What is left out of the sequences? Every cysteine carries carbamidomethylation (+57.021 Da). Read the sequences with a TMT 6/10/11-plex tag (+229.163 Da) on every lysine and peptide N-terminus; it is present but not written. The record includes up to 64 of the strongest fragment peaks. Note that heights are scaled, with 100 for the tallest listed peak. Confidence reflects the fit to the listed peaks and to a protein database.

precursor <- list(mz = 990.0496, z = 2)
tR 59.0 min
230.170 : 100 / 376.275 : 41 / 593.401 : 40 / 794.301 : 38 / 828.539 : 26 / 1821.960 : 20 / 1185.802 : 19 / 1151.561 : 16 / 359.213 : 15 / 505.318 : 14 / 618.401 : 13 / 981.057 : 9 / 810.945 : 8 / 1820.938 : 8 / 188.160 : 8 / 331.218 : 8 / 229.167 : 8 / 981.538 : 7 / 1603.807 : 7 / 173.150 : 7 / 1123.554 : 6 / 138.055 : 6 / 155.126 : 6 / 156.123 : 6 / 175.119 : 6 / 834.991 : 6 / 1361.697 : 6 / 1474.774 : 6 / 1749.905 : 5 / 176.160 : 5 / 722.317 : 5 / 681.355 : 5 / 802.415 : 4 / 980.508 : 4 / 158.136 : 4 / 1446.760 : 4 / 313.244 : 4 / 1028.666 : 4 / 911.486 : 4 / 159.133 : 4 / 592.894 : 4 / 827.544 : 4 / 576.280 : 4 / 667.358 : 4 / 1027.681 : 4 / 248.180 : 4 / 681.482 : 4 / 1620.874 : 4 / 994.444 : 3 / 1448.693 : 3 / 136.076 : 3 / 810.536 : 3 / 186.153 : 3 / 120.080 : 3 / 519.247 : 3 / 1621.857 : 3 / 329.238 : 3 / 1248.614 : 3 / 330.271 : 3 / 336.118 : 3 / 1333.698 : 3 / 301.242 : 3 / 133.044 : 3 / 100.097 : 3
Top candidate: ECCDKPLLEK
Reliability: firm
PTMs: only the fixed ones
Molecular formula: C77[13C]12H150N17[15N]3O25S2
Precursor mass error: +0.5 ppm
Intensity explained: 67%
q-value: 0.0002
Protein match: Albumin (ALB, P02769)
Protein positions: 300-309
Protein's organism: Bos taurus
What each peak is: whole tag 230.170; y1 376.275; y6++ 593.401; b4 794.301; y5 828.539; y6 1185.802; b5 1151.561; b1 359.213; y2 505.318; y3 618.401; y9++ 810.945; a1 331.218; precursor-NH3++ 981.538; b9 1603.807; b7 1361.697; b8 1474.774; b7++ 681.355; b9++ 802.415; b5++ 576.280; int. KPLL 681.482; y9 1620.874; y5-H2O 810.536; b2 519.247; b6 1248.614; a7 1333.698; Imm-C(cam) 133.044

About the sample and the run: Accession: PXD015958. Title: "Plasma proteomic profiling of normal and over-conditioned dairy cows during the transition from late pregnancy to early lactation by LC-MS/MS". Biological source: Bos taurus. The sample: strain: Holstein; material: blood plasma. enzyme=trypsin. Data acquired on Q Exactive Plus.